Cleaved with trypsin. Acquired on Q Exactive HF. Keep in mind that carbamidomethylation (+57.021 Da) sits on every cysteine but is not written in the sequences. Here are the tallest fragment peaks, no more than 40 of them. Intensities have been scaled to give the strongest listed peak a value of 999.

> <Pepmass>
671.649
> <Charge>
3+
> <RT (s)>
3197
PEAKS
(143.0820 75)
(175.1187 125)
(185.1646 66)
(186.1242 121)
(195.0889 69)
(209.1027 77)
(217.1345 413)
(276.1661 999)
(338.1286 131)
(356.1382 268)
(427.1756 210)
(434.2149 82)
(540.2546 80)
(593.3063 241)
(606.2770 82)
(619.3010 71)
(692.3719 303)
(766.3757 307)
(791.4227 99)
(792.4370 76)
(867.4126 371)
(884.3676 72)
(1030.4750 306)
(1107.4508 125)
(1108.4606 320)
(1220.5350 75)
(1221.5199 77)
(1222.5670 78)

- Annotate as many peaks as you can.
  175.1187 y1, 276.1661 y2, 619.3010 y5, 766.3757 y6, 867.4126 y7, 434.2149 y7²⁺, 1030.4750 y8, 356.1382 b3, 427.1756 b4, 540.2546 b5, 338.1286 b3-H2O, 186.1242 GK internal, 209.1027 HA internal

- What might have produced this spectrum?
  SMHALEEGKYTFEVDTR 99%

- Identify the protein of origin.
  Large ribosomal subunit protein uL23 (rplW, A0AAX1K133), residues 16 to 32.